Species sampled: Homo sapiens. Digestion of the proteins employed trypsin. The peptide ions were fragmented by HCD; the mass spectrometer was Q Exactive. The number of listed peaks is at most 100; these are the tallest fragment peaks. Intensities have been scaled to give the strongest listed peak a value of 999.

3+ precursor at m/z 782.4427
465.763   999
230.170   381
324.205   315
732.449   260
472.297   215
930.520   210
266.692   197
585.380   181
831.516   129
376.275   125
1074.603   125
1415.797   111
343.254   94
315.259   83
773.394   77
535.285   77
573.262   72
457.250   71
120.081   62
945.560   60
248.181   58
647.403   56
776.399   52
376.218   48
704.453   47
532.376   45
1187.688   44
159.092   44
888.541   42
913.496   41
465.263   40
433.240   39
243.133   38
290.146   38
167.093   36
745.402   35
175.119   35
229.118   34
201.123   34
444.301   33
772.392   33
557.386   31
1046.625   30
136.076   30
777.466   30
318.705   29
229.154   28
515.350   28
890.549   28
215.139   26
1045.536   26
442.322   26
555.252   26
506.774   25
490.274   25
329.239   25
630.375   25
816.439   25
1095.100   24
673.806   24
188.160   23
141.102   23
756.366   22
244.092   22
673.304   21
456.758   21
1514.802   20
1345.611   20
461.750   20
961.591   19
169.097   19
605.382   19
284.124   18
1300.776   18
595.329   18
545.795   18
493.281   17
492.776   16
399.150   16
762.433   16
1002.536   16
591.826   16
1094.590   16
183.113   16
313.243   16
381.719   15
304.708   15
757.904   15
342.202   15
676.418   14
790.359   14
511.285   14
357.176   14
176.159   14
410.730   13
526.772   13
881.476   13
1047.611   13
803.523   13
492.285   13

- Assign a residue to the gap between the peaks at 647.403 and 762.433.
  The separation is 115.030, consistent with aspartate (D) at residue mass 115.027.

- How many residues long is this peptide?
  17 residues.

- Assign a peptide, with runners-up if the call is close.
  (+229.16)-IELFVGGELIDPADDRK(+229.16) - confident, 99%

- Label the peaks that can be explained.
  immonium F (120.081), PA-CO internal (141.102), PA internal (169.097), ID-CO internal (201.123), EL-CO internal (215.139), ID internal (229.118), whole tag (230.170), EL internal (243.133), GGE internal (244.092), y2++ (266.692), DPA internal (284.124), a1 (315.259), y3++ (324.205), LID internal (342.202), b1 (343.254), GGEL internal (357.176), y1 (376.275), y4++ (381.719), DPAD internal (399.150), a2 (444.301), y6-H2O++ (456.758), y6-NH3++ (457.250), y6++ (465.763), b2 (472.297), y2-NH3 (515.350), y2 (532.376), PADDR internal (555.252), a3 (557.386), b3 (585.380), y3-NH3 (630.375), y3 (647.403), a4 (704.453), b4 (732.449), y4-NH3 (745.402), y12++ (757.904), y4 (762.433), a5 (803.523), y5-NH3 (816.439), b5 (831.516), b6 (888.541), y6-NH3 (913.496), y6 (930.520), b7 (945.560), b8 (1074.603), b9 (1187.688), b10 (1300.776), b11 (1415.797), y12 (1514.802)